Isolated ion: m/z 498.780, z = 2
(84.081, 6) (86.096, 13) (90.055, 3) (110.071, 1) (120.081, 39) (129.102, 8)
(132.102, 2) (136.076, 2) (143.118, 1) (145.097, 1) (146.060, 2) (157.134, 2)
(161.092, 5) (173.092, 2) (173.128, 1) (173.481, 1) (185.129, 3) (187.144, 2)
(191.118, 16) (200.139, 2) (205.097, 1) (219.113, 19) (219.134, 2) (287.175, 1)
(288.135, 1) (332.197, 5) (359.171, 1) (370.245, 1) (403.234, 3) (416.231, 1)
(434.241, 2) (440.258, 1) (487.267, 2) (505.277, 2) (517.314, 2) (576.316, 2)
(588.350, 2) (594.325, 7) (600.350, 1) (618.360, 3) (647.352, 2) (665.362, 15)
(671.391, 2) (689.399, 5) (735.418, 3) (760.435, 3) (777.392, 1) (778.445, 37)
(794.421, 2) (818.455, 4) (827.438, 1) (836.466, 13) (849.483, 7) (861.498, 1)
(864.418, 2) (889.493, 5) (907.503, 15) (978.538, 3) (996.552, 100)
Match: FALAKGFTAA
How sure: very strong
Alternatives: none close
Calculated monoisotopic mass: 995.5440 Da | Bonds covered: 8 of 9 | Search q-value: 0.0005 | Protein's organism: Homo sapiens | Order taken from the database: K5-G6
Peak labels:
(84.081, 6)(immonium K-NH3) (86.096, 13)(immonium L/I) (90.055, 3)(y1) (110.071, 1)(?) (120.081, 39)(immonium F) (129.102, 8)(?)
(132.102, 2)(?) (136.076, 2)(?) (143.118, 1)(?) (145.097, 1)(int(TA-CO)) (146.060, 2)(?) (157.134, 2)(int(AL-CO))
(161.092, 5)(y2) (173.092, 2)(int(TA)) (173.128, 1)(?) (173.481, 1)(?) (185.129, 3)(int(AL)) (187.144, 2)(?)
(191.118, 16)(a2) (200.139, 2)(int(AK)) (205.097, 1)(int(GF)) (219.113, 19)(b2) (219.134, 2)(?) (287.175, 1)(?)
(288.135, 1)(?) (332.197, 5)(b3) (359.171, 1)(?) (370.245, 1)(int(LAKG)) (403.234, 3)(b4) (416.231, 1)(?)
(434.241, 2)(int(KGFT)) (440.258, 1)(?) (487.267, 2)(?) (505.277, 2)(?) (517.314, 2)(?) (576.316, 2)(y6-H2O)
(588.350, 2)(b6) (594.325, 7)(y6) (600.350, 1)(?) (618.360, 3)(?) (647.352, 2)(y7-H2O) (665.362, 15)(y7)
(671.391, 2)(?) (689.399, 5)(?) (735.418, 3)(b7) (760.435, 3)(y8-H2O) (777.392, 1)(?) (778.445, 37)(y8)
(794.421, 2)(?) (818.455, 4)(b8-H2O) (827.438, 1)(?) (836.466, 13)(b8) (849.483, 7)(y9) (861.498, 1)(?)
(864.418, 2)(?) (889.493, 5)(b9-H2O) (907.503, 15)(b9) (978.538, 3)(?) (996.552, 100)(precursor)

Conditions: Organism(s): Homo sapiens. Recorded for this sample: run type: fraction series; strain: SK-N-MC expressing HLA-A*02:01; material: cells; health: Ewing sarcoma; treatment: untreated; extract: HLA class I peptides (bb7.2 immunoprecipitation); fraction: 2. There was no protease digestion in this experiment. MS/MS acquired on Orbitrap Fusion.